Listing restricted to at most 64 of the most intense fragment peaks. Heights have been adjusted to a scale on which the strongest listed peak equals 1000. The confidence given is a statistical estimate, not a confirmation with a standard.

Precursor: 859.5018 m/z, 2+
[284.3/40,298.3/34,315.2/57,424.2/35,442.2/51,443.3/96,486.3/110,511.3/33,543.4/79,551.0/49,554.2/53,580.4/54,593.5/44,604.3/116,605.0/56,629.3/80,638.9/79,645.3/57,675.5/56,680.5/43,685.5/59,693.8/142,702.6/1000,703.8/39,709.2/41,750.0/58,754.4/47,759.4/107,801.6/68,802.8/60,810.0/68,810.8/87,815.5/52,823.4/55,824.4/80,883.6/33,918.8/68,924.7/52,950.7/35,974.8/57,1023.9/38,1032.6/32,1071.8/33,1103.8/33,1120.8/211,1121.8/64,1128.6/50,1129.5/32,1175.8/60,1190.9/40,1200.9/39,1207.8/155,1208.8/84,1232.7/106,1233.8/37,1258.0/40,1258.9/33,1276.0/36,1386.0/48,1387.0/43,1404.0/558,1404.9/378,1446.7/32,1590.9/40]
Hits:
* NSIPVSPVRPKPIE[+57.0215]K (prob. 0.60)
* NSIPVSPVRPK[+57.0215]PIEK (prob. 0.10)
* something unlisted (prob. 0.30)
Observed mass: 1716.989 Da
Assigned peaks for the leading candidate: 702.6 -> y12^2, 1404.0 -> y12, 1404.9 -> y12 iso1, 1120.8 -> y9, 1207.8 -> y10, 693.8 -> b13^2 or y12-H2O^2, 604.3 -> y10^2, 759.4 -> y13^2, 1208.8 -> y10 iso1, 543.4 -> y4, 1121.8 -> y9 iso1, 1175.8 -> b11, 580.4 -> b6-H2O, 924.7 -> y7, 1190.9 -> y10-NH3, 1023.9 -> y8, 950.7 -> b9, 298.3 -> b3-NH3, 1103.8 -> y9-NH3, 511.3 -> b5

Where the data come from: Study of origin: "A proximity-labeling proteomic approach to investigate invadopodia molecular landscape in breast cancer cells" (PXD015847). Sample source (organism): Homo sapiens. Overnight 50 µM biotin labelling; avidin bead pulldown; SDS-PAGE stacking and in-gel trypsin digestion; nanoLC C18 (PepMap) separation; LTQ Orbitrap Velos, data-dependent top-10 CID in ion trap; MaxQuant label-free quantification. Sample details: strain: MDA-MB-231; material: cells; extract: avidin pulldown of biotinylated proteins. The proteins underwent trypsin digestion. The peptides were measured on LTQ Orbitrap Velos. Fragments were measured at unit resolution, so match them within 0.5 m/z.